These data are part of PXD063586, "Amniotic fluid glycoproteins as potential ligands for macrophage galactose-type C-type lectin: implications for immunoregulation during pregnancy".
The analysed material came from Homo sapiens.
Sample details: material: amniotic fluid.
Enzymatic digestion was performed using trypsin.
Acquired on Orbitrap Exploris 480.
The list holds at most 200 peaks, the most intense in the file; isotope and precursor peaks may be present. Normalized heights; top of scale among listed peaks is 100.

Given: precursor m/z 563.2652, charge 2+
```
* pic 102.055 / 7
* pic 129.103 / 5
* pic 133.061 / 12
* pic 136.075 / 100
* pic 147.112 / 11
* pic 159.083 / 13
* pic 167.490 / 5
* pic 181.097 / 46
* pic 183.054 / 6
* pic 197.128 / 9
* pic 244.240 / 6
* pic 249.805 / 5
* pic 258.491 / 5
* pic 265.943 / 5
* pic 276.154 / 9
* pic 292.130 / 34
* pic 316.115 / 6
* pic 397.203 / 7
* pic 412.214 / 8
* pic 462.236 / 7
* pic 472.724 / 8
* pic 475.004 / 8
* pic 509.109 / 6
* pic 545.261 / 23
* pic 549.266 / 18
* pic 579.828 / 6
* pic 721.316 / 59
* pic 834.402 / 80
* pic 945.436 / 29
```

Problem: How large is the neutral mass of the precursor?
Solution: Neutral mass = 2 × (m/z − 1.00728) = 1124.516 Da.

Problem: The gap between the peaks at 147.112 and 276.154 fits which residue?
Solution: A gap of 129.042 fits glutamate (E), residue mass 129.043.

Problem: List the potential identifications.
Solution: YQIGDSWEK
ID confidence: near certain

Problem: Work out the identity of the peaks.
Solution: y1 at 147.112, y2 at 276.154, y4 at 549.266, y6 at 721.316, y7 at 834.402, b2 at 292.130, b4 at 462.236, y1-H2O at 129.103, y8-NH3 at 945.436, y8-H2O++ at 472.724, imm(E) at 102.055, imm(Y) at 136.075

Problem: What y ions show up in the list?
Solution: y1, y2, y4, y6 and y7.

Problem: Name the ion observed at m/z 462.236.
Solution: That peak, m/z 462.236, is b4: the first 4 residues (YQIG), charge 1+.